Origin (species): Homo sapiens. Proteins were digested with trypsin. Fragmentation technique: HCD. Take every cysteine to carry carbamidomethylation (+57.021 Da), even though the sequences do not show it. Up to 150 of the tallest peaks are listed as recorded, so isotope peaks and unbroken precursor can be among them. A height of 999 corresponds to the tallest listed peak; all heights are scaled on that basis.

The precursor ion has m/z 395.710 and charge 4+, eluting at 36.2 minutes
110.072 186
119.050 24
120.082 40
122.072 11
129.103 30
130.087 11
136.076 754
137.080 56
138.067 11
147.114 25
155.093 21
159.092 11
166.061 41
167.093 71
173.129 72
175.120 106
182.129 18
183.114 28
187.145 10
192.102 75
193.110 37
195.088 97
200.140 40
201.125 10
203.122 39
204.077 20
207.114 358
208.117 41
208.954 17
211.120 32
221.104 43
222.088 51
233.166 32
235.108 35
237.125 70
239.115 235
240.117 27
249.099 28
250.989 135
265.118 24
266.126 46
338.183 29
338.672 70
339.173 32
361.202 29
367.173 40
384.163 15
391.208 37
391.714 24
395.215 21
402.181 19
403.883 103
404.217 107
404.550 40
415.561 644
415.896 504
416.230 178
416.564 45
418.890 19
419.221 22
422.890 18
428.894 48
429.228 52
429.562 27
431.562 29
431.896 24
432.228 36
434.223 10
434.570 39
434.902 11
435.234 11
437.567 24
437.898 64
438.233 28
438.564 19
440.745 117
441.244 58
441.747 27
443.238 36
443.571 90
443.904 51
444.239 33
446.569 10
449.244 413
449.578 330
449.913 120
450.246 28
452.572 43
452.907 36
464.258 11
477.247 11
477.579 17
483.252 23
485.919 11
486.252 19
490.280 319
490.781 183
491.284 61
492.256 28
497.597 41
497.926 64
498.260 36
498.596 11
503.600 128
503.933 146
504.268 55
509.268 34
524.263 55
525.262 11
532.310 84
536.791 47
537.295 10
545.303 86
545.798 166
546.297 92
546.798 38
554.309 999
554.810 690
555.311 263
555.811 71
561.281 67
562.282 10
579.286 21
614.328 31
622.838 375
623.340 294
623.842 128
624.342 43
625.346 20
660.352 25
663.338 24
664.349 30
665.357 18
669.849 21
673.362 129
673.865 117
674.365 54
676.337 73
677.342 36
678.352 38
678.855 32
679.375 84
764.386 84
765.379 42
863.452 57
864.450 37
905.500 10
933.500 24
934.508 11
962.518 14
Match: AYTHQVVTRWYR
Chance of being right: 99%
Modified residues: none | Cleavages seen: 10 of 11 | From protein: Cyclin-dependent kinase 7 (CDK7, P50613) | Location: 168-179 | Protein's organism: Homo sapiens | Measured neutral mass: 1578.811 Da | Order not shown by the fragments: T8-R9
Interpreted peaks: 110.072: immonium H | 136.076: immonium Y | 137.080: immonium Y+i | 159.092: immonium W | 173.129: VT-28 internal | 175.120: y1 | 183.114: VT-18 internal | 201.125: VT internal | 207.114: a2 | 208.117: a2+i | 211.120: TH-28 internal | 221.104: TH-18 internal | 235.108: b2 | 237.125: YT-28 internal | 239.115: TH internal | 240.117: TH internal+i | 265.118: YT internal | 266.126: HQ internal | 338.183: y2 | 367.173: THQ internal | 391.208: y5(2+) | 402.181: YTH internal | 415.561: y9(3+) | 415.896: y9(3+)+i | 416.230: y9(3+)+2i | 416.564: y9(3+)+3i | 432.228: y6-17(2+) | 440.745: y6(2+) | 441.244: y6(2+)+i | 441.747: y6(2+)+2i | 444.239: TRW internal | 449.244: y10(3+) | 449.578: y10(3+)+i | 449.913: y10(3+)+2i | 450.246: y10(3+)+3i | 490.280: y7(2+) | 490.781: y7(2+)+i | 491.284: y7(2+)+2i | 503.600: y11(3+) | 503.933: y11(3+)+i | 504.268: y11(3+)+2i | 524.263: y3 | 525.262: y3+i | 545.303: y8-18(2+) | 545.798: y8-17(2+) | 546.297: y8-17(2+)+i | 546.798: y8-17(2+)+2i | 554.309: y8(2+) | 554.810: y8(2+)+i | 555.311: y8(2+)+2i | 555.811: y8(2+)+3i | 614.328: y9-17(2+) | 622.838: y9(2+) | 623.340: y9(2+)+i | 623.842: y9(2+)+2i | 624.342: y9(2+)+3i | 663.338: y4-17 | 673.362: y10(2+) | 673.865: y10(2+)+i | 674.365: y10(2+)+2i | 764.386: y5-17 | 863.452: y6-17 | 864.450: y6-17+i | 962.518: y7-17